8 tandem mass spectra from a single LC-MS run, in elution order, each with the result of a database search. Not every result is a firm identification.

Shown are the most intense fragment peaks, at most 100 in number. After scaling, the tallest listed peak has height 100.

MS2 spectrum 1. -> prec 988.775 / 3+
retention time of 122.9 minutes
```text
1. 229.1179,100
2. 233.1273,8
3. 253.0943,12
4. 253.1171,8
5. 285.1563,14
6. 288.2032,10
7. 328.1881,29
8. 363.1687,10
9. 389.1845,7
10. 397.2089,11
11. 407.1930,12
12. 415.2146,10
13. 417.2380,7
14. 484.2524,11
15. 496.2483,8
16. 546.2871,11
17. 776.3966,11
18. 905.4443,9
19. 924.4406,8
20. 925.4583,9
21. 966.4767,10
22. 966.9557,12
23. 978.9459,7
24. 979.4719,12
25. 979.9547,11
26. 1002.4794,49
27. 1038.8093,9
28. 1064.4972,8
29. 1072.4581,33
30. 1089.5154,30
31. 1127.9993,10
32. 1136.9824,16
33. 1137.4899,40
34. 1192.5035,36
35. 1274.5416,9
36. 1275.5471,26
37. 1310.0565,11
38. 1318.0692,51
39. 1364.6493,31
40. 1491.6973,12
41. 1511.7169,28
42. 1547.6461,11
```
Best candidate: DLVSFQEGYC[+57.0215]DHFFQSPEMVEEIR picked at isotope +2 (prob. 99%)
Mods: carbamidomethylation on C10; Organism: Nematostella vectensis; Residues the ladder does not order: D1-L2, F5-Q6, G8-H12, F14-Q15, M19-V20, I23-R24
Matched peaks: y(2) at 288.2032, y(3) at 417.2380, y(4) at 546.2871, y(6) at 776.3966, y(7) at 905.4443, y(8) at 1002.4794, y(9) at 1089.5154, y(11) at 1364.6493, y(12) at 1511.7169, y(17)^2 at 1072.4581, y(18)^2 at 1136.9824, y(20)^2 at 1274.5416, y(21)^2 at 1318.0692, b(2) at 229.1179, b(3) at 328.1881, b(4) at 415.2146, y(18)-18^2 at 1127.9993, y(19)-17^2 at 1192.5035, b(4)-18 at 397.2089, internal DH at 253.0943, internal SFQ at 363.1687, y(18)^2 isotope at 1137.4899

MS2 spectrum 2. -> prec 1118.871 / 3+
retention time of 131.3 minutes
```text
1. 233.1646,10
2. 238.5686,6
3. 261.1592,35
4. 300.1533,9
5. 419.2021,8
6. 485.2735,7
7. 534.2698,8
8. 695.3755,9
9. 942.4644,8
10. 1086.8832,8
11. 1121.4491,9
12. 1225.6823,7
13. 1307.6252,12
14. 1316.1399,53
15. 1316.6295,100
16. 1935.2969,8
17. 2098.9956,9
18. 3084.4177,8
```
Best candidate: LFLEGYPAYTTSAGWLGYTDKQIEDLC[+57.0215]N[+0.9840]K (prob. 35%); alternatively LFLEGYPAYTTSAGWLGYTDKQIEDLC[+57.0215]NK picked at isotope +1 (prob. 20%)
Matched peaks (top candidate): y(15)^2 at 942.4644, y(18) at 2098.9956, y(23)^2 at 1316.6295, b(2) at 261.1592, y(23)-18^2 at 1307.6252, b(4)-18 at 485.2735, a(2) at 233.1646, internal LEG at 300.1533

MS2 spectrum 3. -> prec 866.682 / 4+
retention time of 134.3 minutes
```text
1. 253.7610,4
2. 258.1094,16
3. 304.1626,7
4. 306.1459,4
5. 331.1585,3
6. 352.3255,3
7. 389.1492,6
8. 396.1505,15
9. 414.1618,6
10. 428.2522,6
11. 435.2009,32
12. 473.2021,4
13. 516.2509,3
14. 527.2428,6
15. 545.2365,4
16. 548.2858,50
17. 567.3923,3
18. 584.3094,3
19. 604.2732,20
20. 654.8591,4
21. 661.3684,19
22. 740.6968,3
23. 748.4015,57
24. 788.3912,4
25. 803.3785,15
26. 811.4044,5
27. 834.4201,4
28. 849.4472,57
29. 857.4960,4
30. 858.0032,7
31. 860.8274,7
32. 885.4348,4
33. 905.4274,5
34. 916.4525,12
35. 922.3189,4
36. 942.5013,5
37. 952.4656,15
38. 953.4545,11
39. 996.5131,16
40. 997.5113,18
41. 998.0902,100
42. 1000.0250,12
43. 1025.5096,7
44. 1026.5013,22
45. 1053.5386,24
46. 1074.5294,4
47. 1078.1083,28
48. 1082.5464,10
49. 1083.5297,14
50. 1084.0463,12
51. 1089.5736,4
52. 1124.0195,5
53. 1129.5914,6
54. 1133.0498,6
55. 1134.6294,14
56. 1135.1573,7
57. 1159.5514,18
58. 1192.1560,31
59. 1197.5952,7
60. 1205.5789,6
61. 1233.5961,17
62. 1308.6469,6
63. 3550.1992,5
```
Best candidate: KLADGC[+57.0215]TGLQGFLIFHSFGGGTGSGFTSLLMER picked at isotope +2 (prob. 90%)
Mods: carbamidomethylation on C6; Residues the ladder does not order: K1-D4, G5-G8, Q10-G19, G23-S24, E32-R33
Matched peaks: y(2) at 304.1626, y(3) at 435.2009, y(4) at 548.2858, y(5) at 661.3684, y(6) at 748.4015, y(7) at 849.4472, y(8) at 996.5131, y(9) at 1053.5386, y(11) at 1197.5952, b(4) at 428.2522, b(8) at 803.3785, b(9) at 916.4525, b(19)^2 at 1025.5096, b(21)^2 at 1082.5464, b(22)^2 at 1133.0498, b(25)^2 at 1233.5961, b(27)^3 at 905.4274, b(10)-18 at 1026.5013, b(11)-18 at 1083.5297, internal GFT at 306.1459, y(8) isotope at 997.5113

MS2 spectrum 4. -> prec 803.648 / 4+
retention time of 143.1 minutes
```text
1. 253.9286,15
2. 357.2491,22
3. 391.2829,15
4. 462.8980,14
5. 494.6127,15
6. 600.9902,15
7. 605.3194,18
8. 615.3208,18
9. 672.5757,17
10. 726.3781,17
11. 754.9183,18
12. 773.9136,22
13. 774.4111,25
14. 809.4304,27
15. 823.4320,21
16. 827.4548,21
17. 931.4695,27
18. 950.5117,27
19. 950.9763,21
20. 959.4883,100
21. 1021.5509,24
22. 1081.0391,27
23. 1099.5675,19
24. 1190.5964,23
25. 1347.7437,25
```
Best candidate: FGVETVAESMELGNEAAEYVSEHFVKPIK picked at isotope +1 (prob. 60%)
Matched peaks: y(3) at 357.2491, y(13)^2 at 773.9136, y(14)^2 at 809.4304, y(17)^2 at 959.4883, y(17)-17^2 at 950.9763, b(6)-18 at 615.3208, y(13)^2 isotope at 774.4111

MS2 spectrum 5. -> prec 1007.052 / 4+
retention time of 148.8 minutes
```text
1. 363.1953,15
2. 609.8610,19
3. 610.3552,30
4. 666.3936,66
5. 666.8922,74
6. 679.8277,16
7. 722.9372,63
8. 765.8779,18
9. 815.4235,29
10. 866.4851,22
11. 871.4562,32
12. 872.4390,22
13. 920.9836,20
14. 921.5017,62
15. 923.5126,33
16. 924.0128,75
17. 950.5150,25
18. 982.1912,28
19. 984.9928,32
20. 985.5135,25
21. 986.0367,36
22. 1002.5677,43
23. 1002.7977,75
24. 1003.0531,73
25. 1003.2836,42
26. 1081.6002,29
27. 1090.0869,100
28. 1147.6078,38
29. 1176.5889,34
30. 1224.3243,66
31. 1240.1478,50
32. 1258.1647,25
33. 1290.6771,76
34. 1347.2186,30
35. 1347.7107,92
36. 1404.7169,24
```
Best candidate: IIKHSFEIIHLLTGENPLQVLVNAIINSGPREDSTR picked at isotope +1 (prob. 40%); alternatively IIKHSFEIIHLLTGENPLQVLVNAIIN[+0.9840]SGPREDSTR (prob. 20%); alternatively IIKHSFEIIHLLTGENPLQVLVN[+0.9840]AIINSGPREDSTR (prob. 15%)
Matched peaks (top candidate): y(3) at 363.1953, y(16)^2 at 871.4562, y(17)^2 at 920.9836, y(20)^2 at 1090.0869, y(23)^2 at 1240.1478, y(24)^2 at 1290.6771, y(25)^2 at 1347.2186, b(10)^2 at 609.8610, b(11)^2 at 666.3936, b(12)^2 at 722.9372, b(15)^2 at 866.4851, b(16)^2 at 923.5126, y(20)-17^2 at 1081.6002, prec-17^4 at 1002.5677, b(11)^2 isotope at 666.8922, b(16)^2 isotope at 924.0128, y(25)^2 isotope at 1347.7107

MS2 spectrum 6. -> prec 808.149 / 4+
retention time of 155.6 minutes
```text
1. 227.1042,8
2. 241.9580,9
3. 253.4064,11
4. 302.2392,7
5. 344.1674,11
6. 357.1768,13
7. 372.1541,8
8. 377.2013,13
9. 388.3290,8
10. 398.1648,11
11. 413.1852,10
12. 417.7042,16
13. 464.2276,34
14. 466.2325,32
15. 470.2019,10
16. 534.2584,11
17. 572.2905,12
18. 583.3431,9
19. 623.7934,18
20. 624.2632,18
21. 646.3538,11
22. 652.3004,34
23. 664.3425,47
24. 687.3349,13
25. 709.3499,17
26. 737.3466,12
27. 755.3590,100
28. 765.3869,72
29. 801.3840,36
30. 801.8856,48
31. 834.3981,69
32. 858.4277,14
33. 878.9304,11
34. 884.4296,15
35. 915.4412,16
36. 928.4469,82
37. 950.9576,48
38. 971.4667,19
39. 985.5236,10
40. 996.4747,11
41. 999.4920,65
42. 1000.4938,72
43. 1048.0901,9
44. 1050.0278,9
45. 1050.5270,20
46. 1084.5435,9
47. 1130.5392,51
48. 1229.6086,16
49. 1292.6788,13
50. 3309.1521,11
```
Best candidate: GHAAHAAAFPWEGINALDAVVMAYTSISAMR picked at isotope +1 (prob. 99%)
Mods: none; Organism: Nematostella vectensis; Residues the ladder does not order: G1-A8, W11-E12, I14-A16, S26-I27, A29-R31
Matched peaks: y(3) at 377.2013, y(4) at 464.2276, y(6) at 664.3425, y(7) at 765.3869, y(8) at 928.4469, y(9) at 999.4920, y(10) at 1130.5392, y(11) at 1229.6086, b(8) at 687.3349, b(8)^2 at 344.1674, b(9) at 834.3981, b(9)^2 at 417.7042, b(10)^2 at 466.2325, b(12)^2 at 623.7934, b(13)^2 at 652.3004, b(16)^2 at 801.3840, b(17)^3 at 572.2905, b(18)^2 at 915.4412, b(19)^2 at 950.9576, b(20)^2 at 1000.4938, b(21)^2 at 1050.0278, internal PWE at 413.1852, internal PWEG at 470.2019, b(16)^2 isotope at 801.8856, b(21)^2 isotope at 1050.5270

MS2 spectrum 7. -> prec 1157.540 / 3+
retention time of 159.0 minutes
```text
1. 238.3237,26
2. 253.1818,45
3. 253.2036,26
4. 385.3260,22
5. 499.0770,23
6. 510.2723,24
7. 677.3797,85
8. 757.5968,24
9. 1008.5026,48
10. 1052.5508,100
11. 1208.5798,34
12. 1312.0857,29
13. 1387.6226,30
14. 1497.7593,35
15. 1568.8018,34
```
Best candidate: GYGFIEYEN[+0.9840]QQSANDAIASMNLFDLGGQFLR picked at isotope +1 (prob. 20%); alternatively GYGFIEYENQQSAN[+0.9840]DAIASMNLFDLGGQFLR picked at isotope +1 (prob. 20%); alternatively GYGFIEYENQQSANDAIASMNLFDLGGQFLR picked at isotope +2 (prob. 10%); alternatively GYGFIEYENQ[+0.9840]QSANDAIASMNLFDLGGQFLR picked at isotope +1 (prob. 5%)
Matched peaks (top candidate): y(6) at 677.3797, y(9) at 1052.5508, y(13) at 1497.7593, y(14) at 1568.8018, y(24)-17^2 at 1312.0857

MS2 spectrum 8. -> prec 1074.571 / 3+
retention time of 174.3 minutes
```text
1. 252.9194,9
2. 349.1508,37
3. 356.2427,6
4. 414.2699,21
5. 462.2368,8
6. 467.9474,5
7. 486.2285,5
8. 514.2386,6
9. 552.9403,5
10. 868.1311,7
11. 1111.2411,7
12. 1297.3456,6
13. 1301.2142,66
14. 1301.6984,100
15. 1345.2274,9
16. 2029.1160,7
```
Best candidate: ANYLASPPLC[+57.0215]IAYAIAGTVLIDFEKDPLGK picked at isotope +1 (prob. 60%)
Matched peaks: y(4) at 414.2699, y(24)^2 at 1301.2142, b(3) at 349.1508, b(4) at 462.2368

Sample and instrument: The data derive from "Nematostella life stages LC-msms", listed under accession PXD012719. The sample is from Nematostella vectensis. The proteins were cleaved with trypsin. Fragmentation was carried out by HCD, with Q Exactive as the instrument.